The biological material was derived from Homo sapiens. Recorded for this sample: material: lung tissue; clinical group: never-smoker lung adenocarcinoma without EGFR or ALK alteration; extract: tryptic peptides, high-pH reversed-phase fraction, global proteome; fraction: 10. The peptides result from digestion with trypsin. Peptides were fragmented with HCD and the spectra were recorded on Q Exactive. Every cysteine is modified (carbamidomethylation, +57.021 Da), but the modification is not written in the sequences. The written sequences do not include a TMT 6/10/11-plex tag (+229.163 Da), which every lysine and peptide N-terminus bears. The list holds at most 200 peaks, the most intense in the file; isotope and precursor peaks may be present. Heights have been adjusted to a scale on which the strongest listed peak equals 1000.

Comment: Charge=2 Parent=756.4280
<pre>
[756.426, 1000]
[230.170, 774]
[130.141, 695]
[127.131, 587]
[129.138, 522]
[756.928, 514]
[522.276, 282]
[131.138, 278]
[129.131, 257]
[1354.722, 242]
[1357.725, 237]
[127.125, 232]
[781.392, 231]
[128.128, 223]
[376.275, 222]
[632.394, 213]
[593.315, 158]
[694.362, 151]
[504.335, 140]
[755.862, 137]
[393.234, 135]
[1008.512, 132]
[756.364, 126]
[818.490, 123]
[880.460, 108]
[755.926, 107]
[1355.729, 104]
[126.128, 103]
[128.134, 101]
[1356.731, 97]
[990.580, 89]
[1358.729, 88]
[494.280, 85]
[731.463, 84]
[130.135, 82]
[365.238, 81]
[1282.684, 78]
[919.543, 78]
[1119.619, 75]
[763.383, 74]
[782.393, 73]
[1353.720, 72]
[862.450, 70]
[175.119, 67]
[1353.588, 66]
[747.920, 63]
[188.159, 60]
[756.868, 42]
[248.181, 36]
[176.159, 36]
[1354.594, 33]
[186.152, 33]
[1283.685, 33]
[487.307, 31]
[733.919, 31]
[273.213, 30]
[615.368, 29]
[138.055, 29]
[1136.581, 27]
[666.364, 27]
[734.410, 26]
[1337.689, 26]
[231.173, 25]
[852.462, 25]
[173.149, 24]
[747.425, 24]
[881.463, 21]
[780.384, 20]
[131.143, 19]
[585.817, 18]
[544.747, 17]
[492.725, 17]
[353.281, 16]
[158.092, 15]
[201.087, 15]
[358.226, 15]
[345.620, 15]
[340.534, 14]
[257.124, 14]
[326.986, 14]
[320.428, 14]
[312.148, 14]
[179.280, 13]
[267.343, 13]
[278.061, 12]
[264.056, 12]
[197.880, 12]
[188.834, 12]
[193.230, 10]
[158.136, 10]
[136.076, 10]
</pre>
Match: YEATSVQQK (99%)
Error: +1.2 ppm; Backbone bonds with an ion: 8 of 8; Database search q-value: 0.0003; Protein match: Torsin-1A-interacting protein 1 (TOR1AIP1, Q5JTV8); Location: 203-211; Species: Homo sapiens; Order not shown by the fragments: none
Annotation: tag reporter (126.128); tag reporter (127.125); tag reporter (127.131); tag reporter (128.128); tag reporter (128.134); tag reporter (129.131); tag reporter (129.138); tag reporter (130.135); tag reporter (130.141); tag reporter (131.138); tag reporter (131.143); immonium Y (136.076); int EA (201.087); cleaved tag (230.170); cleaved tag M+1 (231.173); int QQ (257.124); a(1) (365.238); y(1) (376.275); b(1) (393.234); y(2)-NH3 (487.307); a(2) (494.280); y(2) (504.335); b(2) (522.276); b(3) (593.315); y(3)-NH3 (615.368); y(3) (632.394); a(4) (666.364); b(4) (694.362); y(4) (731.463); precursor-H2O²⁺ (747.425); precursor-NH3²⁺ (747.920); precursor²⁺ (756.426); precursor²⁺ M+1 (756.928); b(5)-H2O (763.383); b(5) (781.392); b(5) M+1 (782.393); y(5) (818.490); a(6) (852.462); b(6)-H2O (862.450); b(6) (880.460); b(6) M+1 (881.463); y(6) (919.543); y(7) (990.580); b(7) (1008.512); y(8) (1119.619); b(8) (1136.581)